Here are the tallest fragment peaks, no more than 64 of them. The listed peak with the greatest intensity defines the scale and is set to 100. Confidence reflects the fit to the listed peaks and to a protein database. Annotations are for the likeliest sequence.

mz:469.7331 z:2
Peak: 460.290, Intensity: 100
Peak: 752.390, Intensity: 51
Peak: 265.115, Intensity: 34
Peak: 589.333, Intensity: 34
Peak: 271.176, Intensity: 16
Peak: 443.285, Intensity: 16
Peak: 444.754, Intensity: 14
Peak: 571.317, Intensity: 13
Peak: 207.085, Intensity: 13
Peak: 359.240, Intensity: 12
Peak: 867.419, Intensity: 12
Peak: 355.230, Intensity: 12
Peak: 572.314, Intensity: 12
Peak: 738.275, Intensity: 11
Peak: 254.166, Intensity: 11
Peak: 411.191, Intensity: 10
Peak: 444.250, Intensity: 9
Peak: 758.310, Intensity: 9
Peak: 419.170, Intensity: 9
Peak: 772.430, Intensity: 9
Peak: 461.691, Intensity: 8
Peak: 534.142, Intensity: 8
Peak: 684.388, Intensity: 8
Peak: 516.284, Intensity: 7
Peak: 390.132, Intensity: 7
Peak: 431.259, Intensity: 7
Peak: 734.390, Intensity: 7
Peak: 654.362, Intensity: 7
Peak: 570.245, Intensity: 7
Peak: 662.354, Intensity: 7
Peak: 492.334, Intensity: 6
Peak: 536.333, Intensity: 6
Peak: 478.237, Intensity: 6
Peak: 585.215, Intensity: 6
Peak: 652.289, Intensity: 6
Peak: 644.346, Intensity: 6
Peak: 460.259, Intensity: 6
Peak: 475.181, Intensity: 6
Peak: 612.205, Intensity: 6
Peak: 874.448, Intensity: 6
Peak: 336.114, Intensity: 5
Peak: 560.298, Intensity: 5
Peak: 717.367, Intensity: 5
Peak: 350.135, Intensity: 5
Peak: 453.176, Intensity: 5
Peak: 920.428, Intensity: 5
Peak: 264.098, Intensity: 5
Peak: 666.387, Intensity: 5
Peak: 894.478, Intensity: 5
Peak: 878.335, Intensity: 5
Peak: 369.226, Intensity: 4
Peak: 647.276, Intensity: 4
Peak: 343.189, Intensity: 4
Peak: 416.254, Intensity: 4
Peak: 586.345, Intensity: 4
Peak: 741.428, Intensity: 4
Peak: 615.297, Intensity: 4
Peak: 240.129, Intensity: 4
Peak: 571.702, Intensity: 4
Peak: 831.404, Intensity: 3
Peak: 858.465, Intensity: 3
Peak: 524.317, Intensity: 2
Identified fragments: 359.24 = y3 +ALR; 460.29 = y4 +T; 589.33 = y5 +E; 752.39 = y6 +Y; 867.42 = y7 +D; 350.14 = b3 +ADY; 271.18 = y2-NH3; 571.32 = y5-H2O; 572.31 = y5-NH3; 734.39 = y6-H2O
Best hit: ADYETALR
Reliability: 99%
Formula: C40H63N11O15 | Theoretical neutral mass: 937.4505 Da | Mass error: +1.2 ppm | Matched intensity: 42% | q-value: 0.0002 | Protein match: Zinc dependent phospholipase C/S1-P1 nuclease-family protein (CCNA_01183, A0A0H3C6P5) | Position in protein: 110-117 | Taxon: Caulobacter vibrioides | Precursor neutral mass: 937.452 Da

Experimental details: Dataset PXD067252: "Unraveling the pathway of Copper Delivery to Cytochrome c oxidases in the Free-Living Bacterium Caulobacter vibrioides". Sample from Caulobacter vibrioides NA1000. Recorded for this sample: strain: NA1000; material: whole cells. Proteolysis was carried out with trypsin. The instrument used was timsTOF Pro.